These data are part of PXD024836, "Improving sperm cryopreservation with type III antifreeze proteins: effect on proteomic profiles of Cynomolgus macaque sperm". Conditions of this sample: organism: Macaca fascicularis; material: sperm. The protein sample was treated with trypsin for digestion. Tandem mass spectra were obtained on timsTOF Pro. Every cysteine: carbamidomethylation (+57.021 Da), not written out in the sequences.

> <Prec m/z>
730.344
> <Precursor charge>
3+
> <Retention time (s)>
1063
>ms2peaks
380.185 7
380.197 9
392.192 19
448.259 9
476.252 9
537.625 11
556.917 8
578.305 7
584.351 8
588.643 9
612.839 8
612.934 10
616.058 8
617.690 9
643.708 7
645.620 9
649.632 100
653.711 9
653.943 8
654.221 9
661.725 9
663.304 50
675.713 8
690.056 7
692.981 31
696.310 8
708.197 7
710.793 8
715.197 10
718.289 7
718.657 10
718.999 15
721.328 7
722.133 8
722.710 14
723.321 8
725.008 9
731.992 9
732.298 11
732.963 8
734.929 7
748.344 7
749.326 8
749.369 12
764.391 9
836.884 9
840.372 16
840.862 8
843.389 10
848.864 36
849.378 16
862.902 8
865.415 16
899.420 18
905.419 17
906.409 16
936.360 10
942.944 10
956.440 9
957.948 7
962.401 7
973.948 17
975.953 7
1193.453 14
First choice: IEHIQQDYREEQDLNMK
Chance of being right: 0.85
Also possible: anything else [0.15]
Elemental formula: C92H145N27O33S
Calculated mass: 2188.0219 Da
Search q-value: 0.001
Order not fixed by the main ion series: I1-E2, Q5-D7, Y8-E11, Q12-L14, M16-K17
Labelled peaks:
380.20  b3
392.19  y3
649.63  y15³⁺
663.30  y10²⁺
721.33  b11²⁺
840.37  y13-NH3²⁺
848.86  y13²⁺
899.42  b14²⁺
905.42  y14²⁺
956.44  b15²⁺
973.95  y15²⁺